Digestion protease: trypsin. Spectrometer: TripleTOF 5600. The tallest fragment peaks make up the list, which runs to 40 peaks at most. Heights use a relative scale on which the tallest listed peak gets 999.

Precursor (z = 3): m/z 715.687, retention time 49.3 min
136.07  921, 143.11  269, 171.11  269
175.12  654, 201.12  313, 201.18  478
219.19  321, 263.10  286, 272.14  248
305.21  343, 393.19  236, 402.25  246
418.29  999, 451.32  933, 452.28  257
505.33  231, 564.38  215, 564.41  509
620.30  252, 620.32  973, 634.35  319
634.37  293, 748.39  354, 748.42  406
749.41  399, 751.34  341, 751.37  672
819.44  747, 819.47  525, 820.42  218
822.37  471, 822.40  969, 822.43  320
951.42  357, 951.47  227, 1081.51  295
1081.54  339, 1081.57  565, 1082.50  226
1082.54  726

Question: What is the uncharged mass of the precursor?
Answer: 2144.039 Da. Working: subtract the proton mass 1.00728 from the m/z, then multiply by 3.

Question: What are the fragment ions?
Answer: 418.29 = b1; 620.32 = y5; 822.40 = y7; 819.44 = b5; 751.37 = y6; 175.12 = y1; 748.42 = b4; 951.42 = y8; 1081.54 = b7; 634.37 = b3; 263.10 = int(FD); 272.14 = y2-NH3; 402.25 = y3; 505.33 = b2

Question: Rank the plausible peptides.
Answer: (itraq8)-LSENAFDLEAMSMLNR
Confidence in the match: 99%

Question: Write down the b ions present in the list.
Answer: b1, b2, b3, b4, b5 and b7.

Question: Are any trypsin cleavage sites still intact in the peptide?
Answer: It has none.